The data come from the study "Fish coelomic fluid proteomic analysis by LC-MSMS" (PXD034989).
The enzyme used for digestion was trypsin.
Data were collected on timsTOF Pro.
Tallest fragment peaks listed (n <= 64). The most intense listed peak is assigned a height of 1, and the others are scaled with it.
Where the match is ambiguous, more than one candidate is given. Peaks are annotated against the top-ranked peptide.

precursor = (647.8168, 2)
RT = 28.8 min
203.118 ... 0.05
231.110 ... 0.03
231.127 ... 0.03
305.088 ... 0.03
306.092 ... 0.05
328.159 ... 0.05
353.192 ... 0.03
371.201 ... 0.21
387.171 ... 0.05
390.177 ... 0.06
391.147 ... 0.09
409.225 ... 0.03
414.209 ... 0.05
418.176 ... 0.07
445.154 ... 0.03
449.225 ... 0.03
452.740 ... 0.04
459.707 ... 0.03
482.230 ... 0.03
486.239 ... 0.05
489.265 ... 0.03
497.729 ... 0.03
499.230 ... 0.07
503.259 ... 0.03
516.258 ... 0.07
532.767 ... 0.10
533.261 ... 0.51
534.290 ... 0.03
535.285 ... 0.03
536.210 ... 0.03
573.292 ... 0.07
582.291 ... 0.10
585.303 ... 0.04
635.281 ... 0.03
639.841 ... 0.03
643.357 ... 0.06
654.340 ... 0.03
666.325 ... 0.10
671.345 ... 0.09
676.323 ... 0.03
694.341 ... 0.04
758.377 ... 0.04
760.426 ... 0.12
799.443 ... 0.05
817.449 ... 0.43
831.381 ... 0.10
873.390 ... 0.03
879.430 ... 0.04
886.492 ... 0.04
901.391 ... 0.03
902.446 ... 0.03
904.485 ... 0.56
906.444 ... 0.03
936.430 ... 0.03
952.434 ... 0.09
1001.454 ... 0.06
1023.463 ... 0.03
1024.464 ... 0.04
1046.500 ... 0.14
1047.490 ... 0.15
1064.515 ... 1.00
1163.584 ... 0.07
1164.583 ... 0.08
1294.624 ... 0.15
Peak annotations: y_3 at 371.201, y_6 at 760.426, y_7 at 817.449, y_7(2+) at 409.225, y_8 at 904.485, y_8(2+) at 452.740, y_9 at 1064.515, y_9(2+) at 532.767, y_10 at 1163.584, y_10(2+) at 582.291, b_2 at 231.110, b_3 at 391.147, y_3-H2O at 353.192, y_4-H2O at 516.258, y_7-H2O at 799.443, y_8-H2O at 886.492, y_9-H2O at 1046.500, y_9-NH3 at 1047.490, y_10-H2O(2+) at 573.292, a_2 at 203.118, prec at 1294.624, C[Carbamidomethyl]SG internal at 305.088, LYH internal at 414.209, y_10 iso1 at 1164.583
Candidate: MVC[Carbamidomethyl]SGLLYHSK - very strong
Modified residues: carbamidomethylation on C3; Formula: C56H91N15O16S2; Calculated monoisotopic mass: 1293.6210 Da; Error: -1.5 ppm; Intensity explained: 62%; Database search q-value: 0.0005; Neutral mass: 1293.619 Da